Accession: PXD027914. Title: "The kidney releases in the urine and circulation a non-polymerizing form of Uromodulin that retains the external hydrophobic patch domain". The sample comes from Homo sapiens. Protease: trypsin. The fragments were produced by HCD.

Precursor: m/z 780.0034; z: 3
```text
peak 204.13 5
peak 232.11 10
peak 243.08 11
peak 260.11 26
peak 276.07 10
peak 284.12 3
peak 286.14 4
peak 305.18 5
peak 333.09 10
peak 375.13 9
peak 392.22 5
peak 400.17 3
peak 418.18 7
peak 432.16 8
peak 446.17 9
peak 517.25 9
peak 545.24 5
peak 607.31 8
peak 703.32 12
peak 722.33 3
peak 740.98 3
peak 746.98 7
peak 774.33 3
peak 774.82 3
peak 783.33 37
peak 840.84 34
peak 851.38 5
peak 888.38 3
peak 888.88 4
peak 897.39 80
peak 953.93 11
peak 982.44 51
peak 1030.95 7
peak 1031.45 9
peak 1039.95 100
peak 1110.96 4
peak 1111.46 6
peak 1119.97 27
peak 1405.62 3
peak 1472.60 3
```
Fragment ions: 204.13 = y2 +GK, 305.18 = y3 +T, 392.22 = y4 +S, 607.31 = y6 +NT, 722.33 = y7 +N(+0.98), 851.38 = y8 +E, 1405.62 = y13, 703.32 = y13++, 783.33 = y14++ +C(+57.02), 840.84 = y15++ +D, 897.39 = y16++ +L, 953.93 = y17++ +I, 982.44 = y18++ +G, 1039.95 = y19++ +D, 1119.97 = y20++ +C(+57.02), 746.98 = y20+++, 260.11 = b2 +VC(+57.02), 375.13 = b3 +D, 432.16 = b4 +G, 545.24 = b5 +I, 774.82 = y14-NH3++, 888.38 = y16-H2O++, 888.88 = y16-NH3++, 1030.95 = y19-H2O++, 1031.45 = y19-NH3++, 1110.96 = y20-H2O++, 1111.46 = y20-NH3++, 232.11 = a2, 517.25 = a5, 774.33 = precursor-NH3+++, 276.07 = internal C(+57.02)D, 286.14 = internal DGI, 333.09 = internal C(+57.02)DG, 446.17 = internal C(+57.02)DGI
Candidate peptides:
* VC(+57.02)DGILDC(+57.02)PGREDEN(+0.98)NTSTGK (fairly confident, 95%)
PTMs: carbamidomethylation on C2, carbamidomethylation on C8 and deamidation on N15 | Chemical formula: C91H148N28O40S2 | Monoisotopic mass: 2336.9849 Da | Mass error: +1.5 ppm | Bond coverage: 14 of 20 | Taxon: Homo sapiens | Order not shown by the fragments: P9-D13, N16-T17, G20-K21